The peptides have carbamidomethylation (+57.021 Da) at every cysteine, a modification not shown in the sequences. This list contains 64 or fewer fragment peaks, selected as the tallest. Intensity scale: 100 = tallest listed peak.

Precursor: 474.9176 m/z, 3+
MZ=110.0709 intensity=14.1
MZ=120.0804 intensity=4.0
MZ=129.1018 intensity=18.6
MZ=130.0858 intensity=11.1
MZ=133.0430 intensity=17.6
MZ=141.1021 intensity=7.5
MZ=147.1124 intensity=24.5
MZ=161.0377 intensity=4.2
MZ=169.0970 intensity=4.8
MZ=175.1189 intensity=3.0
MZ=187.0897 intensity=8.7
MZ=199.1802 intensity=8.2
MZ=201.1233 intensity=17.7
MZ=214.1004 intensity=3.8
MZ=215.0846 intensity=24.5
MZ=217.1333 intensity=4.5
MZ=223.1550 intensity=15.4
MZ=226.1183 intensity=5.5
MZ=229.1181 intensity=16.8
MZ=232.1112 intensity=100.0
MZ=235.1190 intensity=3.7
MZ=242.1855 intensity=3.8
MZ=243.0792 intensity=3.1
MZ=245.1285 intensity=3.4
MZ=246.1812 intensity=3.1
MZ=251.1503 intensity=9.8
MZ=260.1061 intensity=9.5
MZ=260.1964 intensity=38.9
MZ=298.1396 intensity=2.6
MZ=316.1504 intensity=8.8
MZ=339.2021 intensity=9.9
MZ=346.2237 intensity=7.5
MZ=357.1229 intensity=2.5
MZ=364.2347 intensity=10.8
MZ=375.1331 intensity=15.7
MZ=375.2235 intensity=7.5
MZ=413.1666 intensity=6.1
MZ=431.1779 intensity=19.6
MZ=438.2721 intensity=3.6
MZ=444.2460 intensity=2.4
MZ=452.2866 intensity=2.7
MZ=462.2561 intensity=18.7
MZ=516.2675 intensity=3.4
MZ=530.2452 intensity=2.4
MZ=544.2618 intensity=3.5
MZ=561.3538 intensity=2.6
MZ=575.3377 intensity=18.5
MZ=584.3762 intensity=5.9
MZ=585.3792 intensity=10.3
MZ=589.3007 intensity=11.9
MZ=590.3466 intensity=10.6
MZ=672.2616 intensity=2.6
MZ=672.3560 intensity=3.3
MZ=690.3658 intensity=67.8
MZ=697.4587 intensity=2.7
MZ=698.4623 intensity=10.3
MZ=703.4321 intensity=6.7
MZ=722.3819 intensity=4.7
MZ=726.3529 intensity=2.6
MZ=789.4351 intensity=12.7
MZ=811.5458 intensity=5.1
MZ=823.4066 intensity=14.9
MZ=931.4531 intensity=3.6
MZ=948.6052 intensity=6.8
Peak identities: 175.12: y1; 589.30: y5; 726.35: y6; 823.41: y7; 199.18: a2; 110.07: immonium H; 120.08: immonium F
Proposed peptide: ILPFEPHPSTER
Assignment confidence: likely, 75%
Competing matches: LSDQMKKDTEVK isolated at M+1 (unlikely, 5%)
Likely also present: CVDLSDLK/2 at m/z 475.24, with 147.11: y1; 260.11: b2; 260.20: y2; 375.13: b3; 375.22: y3; 462.26: y4; 575.34: y5; 690.37: y6; 789.44: y7

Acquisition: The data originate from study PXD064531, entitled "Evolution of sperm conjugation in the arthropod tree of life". Experimental condition: organism: Cuerna striata; material: spermatostyles (pooled from several males); extract: SDS-PAGE gel slice, in-gel tryptic digest; fraction: gel slice 4. Cleavage enzyme: trypsin. Measured on Orbitrap Fusion Lumos.